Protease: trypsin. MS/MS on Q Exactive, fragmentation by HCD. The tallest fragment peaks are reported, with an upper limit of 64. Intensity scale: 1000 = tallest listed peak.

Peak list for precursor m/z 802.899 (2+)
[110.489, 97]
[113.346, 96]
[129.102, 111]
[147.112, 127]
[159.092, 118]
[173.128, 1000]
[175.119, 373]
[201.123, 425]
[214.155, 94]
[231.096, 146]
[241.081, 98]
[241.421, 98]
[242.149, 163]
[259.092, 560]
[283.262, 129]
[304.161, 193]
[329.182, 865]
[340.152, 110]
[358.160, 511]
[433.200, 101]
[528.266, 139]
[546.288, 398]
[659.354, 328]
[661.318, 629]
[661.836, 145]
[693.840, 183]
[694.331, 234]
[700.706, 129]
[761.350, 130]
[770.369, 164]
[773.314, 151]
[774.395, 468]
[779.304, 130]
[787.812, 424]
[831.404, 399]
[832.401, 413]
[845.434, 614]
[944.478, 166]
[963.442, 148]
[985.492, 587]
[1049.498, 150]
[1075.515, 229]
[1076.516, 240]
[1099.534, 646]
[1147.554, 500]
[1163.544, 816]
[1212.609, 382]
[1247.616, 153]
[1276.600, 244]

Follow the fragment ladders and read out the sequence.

Neutral mass 1603.783 Da (precursor m/z 802.899, 2+).

y series, C-terminal end first, starting from the mass of water plus a proton (19.018):
y1 175.119: +156.101 = R
y2 304.161: +129.042 = E
y3 433.200: +129.039 = E
y4 546.288: +113.088 = L/I
y5 661.318: +115.030 = D
y6 774.395: +113.077 = L/I
y7 845.434: +71.039 = A
y9 1049.498: +204.064 = perhaps G + M(+15.99) (order unknown)
y10 1163.544: +114.046 = N
Intact peptide (MH+) less the final y ion: 441.25 = a stretch of undetermined residues

b ladder, starting at 1.007 for a proton, read from the N-terminus:
b2 201.123: +200.116 = perhaps L/I + S, or T + V (order unknown)
b3 329.182: +128.059 = Q
b(n) 831.404: +502.222 = a stretch of undetermined residues
b(n) 944.478: +113.074 = L/I

Given the precursor mass, the b ion at 329.182 and the y ion at 1163.544 break bonds that are 113.07 apart: L/I

The steps fix [200.116 Da]QLN[204.064 Da]ALDLEER, where a mass stands for residues that they leave open. L = Leu or Ile.

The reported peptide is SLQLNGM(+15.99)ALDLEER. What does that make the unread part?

200.116 Da is SL, whose residues add up to 200.116.
204.064 Da is GM(+15.99), whose residues add up to 204.057.
The whole peptide comes to 1603.788 Da, against 1603.783 measured.

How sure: almost certain
Annotation: 175.119 y1, 304.161 y2, 433.200 y3, 546.288 y4, 661.318 y5, 774.395 y6, 845.434 y7, 1049.498 y9, 1163.544 y10, 1276.600 y11, 201.123 b2, 329.182 b3, 831.404 b8, 944.478 b9, 985.492 y9-CH4SO, 1099.534 y10-CH4SO, 693.840 y12-H2O(2+), 694.331 y12-NH3(2+), 173.128 a2, 214.155 LQ-CO internal, 231.096 EE-CO internal, 241.081 EE-H2O internal, 242.149 LQ internal, 259.092 EE internal, 340.152 DLE-H2O internal, 358.160 DLE internal, 832.401 b8 isotope